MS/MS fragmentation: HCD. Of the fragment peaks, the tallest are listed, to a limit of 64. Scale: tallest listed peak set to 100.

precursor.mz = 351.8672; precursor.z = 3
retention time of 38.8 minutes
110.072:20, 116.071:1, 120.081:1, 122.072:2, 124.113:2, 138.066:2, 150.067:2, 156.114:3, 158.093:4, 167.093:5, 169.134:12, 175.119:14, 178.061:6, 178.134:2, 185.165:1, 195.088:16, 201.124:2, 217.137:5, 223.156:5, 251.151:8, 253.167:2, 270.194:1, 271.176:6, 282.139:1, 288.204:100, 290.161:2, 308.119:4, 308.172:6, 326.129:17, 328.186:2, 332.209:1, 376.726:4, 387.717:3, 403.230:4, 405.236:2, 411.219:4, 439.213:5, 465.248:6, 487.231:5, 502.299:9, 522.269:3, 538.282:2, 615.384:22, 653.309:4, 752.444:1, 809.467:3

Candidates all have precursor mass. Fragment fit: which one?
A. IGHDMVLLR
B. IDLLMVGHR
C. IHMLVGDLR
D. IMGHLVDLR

Answer D: IMGHLVDLR. In terms of matched b and y ions, the counts are 4 for A, 1 for B, 4 for C and 10 for D.

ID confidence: near certain
Assignments: 175.119 = y1, 288.204 = y2, 403.230 = y3, 502.299 = y4, 615.384 = y5, 752.444 = y6, 376.726 = y6++, 809.467 = y7, 405.236 = y7++, 439.213 = b4, 158.093 = y1-NH3, 270.194 = y2-H2O, 271.176 = y2-NH3, 217.137 = a2, 411.219 = a4, 167.093 = int GH-CO, 195.088 = int GH, 223.156 = int HL-CO, 251.151 = int HL, 308.172 = int GHL, 326.129 = int MGH, 328.186 = int LVD, 465.248 = int HLVD, 110.072 = immonium H